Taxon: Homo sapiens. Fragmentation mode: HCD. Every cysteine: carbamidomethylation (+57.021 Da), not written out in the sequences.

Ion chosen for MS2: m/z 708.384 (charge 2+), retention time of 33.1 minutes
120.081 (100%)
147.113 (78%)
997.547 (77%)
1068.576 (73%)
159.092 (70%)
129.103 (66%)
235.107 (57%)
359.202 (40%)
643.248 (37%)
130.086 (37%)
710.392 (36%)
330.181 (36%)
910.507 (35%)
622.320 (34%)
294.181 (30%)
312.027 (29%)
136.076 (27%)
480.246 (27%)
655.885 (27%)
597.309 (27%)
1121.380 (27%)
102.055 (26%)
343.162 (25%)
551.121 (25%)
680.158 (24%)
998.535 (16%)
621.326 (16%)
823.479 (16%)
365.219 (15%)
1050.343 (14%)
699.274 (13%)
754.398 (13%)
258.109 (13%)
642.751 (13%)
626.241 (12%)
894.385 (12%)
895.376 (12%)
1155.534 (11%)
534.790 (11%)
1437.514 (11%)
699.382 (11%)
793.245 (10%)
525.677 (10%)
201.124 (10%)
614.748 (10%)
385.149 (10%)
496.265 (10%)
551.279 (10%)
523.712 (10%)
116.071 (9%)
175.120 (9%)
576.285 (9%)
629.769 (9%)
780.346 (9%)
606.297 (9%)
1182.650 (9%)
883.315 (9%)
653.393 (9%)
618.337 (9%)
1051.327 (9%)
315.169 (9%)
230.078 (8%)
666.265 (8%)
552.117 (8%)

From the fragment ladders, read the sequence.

Precursor neutral mass is 1414.753 Da (m/z 708.384, charge state 2+).

For the y series, read from the C-terminus and start from water plus a proton (19.018):
y1 175.120: +156.102 = R
y3 359.202: +184.082 = possibly P + S (order not shown)
y4 496.265: +137.063 = H
y5 597.309: +101.044 = T
y6 710.392: +113.083 = L/I
y7 823.479: +113.087 = L/I
y8 910.507: +87.028 = S
y9 997.547: +87.040 = S
y10 1068.576: +71.029 = A
Whole peptide (MH+) minus the last y ion: 347.18 = an unread stretch

Partial sequence: <347.18>ASSLLTH<184.082>R. L is written for L/I.

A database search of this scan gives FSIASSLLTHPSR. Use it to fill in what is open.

The gap of 347.18 is FSI, calculated 347.185.
The gap of 184.082 is PS, calculated 184.085.
Total: 1414.757 Da calculated, 1414.753 Da from the precursor.

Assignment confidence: 99%
Annotated peaks: y1 = 175.120, y3 = 359.202, y4 = 496.265, y5 = 597.309, y6 = 710.392, y7 = 823.479, y8 = 910.507, y9 = 997.547, y10 = 1068.576, y10(2+) = 534.790, b2 = 235.107, b12(2+) = 621.326, b3-18 = 330.181, precursor-18(2+) = 699.382, imm(F) = 120.081